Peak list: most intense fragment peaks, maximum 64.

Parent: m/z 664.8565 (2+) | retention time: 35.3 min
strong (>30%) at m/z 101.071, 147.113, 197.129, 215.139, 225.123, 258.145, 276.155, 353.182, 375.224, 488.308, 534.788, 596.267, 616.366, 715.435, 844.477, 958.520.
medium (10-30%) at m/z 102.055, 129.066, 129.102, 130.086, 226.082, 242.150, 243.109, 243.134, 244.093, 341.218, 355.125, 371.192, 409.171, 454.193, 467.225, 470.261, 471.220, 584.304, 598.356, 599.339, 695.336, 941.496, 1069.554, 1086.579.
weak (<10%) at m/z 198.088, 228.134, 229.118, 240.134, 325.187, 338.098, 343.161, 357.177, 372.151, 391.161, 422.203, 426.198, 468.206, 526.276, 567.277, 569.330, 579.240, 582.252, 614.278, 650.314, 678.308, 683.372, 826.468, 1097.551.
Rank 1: ELQNEVQLVEK
Certainty: 99%
Modifications: none | Chemical formula: C57H97N15O21 | Monoisotopic mass: 1327.6983 Da | Bonds covered: 9 of 10 | From protein: Slr0111 protein (slr0111, Q55887) | Measured neutral mass: 1327.698 Da
Annotation: [(101.07, "imm Q"), (102.06, "a1+"), (129.10, "y1-H2O+"), (130.09, "y1-NH3+"), (147.11, "y1+"), (215.14, "a2+"), (225.12, "b2-H2O+"), (226.08, "internal NE-H2O"), (228.13, "internal VQ"), (229.12, "internal EV"), (242.15, "internal LQ"), (243.11, "internal QN"), (243.13, "b2+"), (244.09, "internal NE"), (258.15, "y2-H2O+"), (276.16, "y2+"), (341.22, "internal VQL"), (343.16, "internal NEV"), (353.18, "b3-H2O+"), (357.18, "internal EVQ"), (371.19, "b3+"), (372.15, "internal QNE"), (375.22, "y3+"), (467.23, "b4-H2O+"), (468.21, "b4-NH3+"), (470.26, "internal EVQL"), (471.22, "internal QNEV"), (488.31, "y4+"), (534.79, "y9-H2O++"), (596.27, "b5-H2O+"), (598.36, "y5-H2O+"), (599.34, "y5-NH3+"), (614.28, "b5+"), (616.37, "y5+"), (695.34, "b6-H2O+"), (715.44, "y6+"), (826.47, "y7-H2O+"), (844.48, "y7+"), (941.50, "y8-NH3+"), (958.52, "y8+"), (1069.55, "y9-NH3+"), (1086.58, "y9+")]

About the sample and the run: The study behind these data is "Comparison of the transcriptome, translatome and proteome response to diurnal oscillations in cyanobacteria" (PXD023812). The biological material was derived from Synechocystis sp. PCC 6803 substr. GT-I. Sample details: strain: PCC 6803 substrain GT-I; material: cells; medium: BG-11; setting: turbidostat photobioreactor, artificial day-night light regime, 7% CO2. Proteins were digested with trypsin. Precursors were fragmented using HCD; instrument: Q Exactive HF.